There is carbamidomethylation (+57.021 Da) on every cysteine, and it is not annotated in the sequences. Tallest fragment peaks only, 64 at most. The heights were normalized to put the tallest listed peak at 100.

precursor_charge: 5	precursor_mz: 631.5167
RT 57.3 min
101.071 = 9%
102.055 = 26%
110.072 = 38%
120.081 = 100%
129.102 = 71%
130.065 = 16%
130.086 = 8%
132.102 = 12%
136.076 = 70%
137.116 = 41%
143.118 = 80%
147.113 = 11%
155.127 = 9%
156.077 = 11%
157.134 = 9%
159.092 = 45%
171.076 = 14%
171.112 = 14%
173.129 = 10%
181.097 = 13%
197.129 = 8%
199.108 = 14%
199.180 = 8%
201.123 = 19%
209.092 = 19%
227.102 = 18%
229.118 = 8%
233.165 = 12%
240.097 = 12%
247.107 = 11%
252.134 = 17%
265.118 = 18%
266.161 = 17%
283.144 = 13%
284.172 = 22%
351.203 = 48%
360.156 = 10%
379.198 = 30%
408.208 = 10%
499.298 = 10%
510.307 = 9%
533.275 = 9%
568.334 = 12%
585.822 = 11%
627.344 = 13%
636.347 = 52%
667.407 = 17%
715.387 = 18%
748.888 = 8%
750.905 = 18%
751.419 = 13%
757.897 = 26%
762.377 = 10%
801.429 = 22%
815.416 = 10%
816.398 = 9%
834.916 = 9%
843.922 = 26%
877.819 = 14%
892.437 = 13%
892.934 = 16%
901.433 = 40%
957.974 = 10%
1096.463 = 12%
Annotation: 147.113 [y1 +K], 284.172 [y2 +H], 499.298 [y4 +SK], 585.822 [y9++], 636.347 [y10++ +T], 757.897 [y12++ +GW], 815.416 [y13++ +D], 843.922 [y14++ +G], 901.433 [y15++ +D], 957.974 [y16++ +L], 227.102 [b2 +EP], 129.102 [y1-H2O], 130.086 [y1-NH3], 266.161 [y2-H2O], 627.344 [y10-H2O++], 748.888 [y12-H2O++], 834.916 [y14-H2O++], 892.437 [y15-H2O++], 209.092 [b2-H2O], 379.198 [b4-H2O], 102.055 [a1], 199.108 [a2], 143.118 [AV-CO internal], 171.112 [AV internal], 201.123 [LD-CO internal], 229.118 [LD internal], 533.275 [FKEQ internal], 101.071 [immonium Q], 110.072 [immonium H], 120.081 [immonium F], 136.076 [immonium Y], 159.092 [immonium W], 892.934 [y15-H2O++ M+1]
First choice: EPAVYFKEQFLDGDGWTSRWIESKHK
Assignment confidence: 90%
Error: +3.7 ppm
Species: Homo sapiens
Order not fixed by the main ion series: E1-P2, A3-F10, G15-W16, S18-E22, S23-K24

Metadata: The sample was taken from Homo sapiens. Recorded for this sample: strain: MCF-7; material: cell lysate; method: SILAC, Q Exactive; silac pair: MCF-7 vs MCF-7 control. Dissociation method: HCD.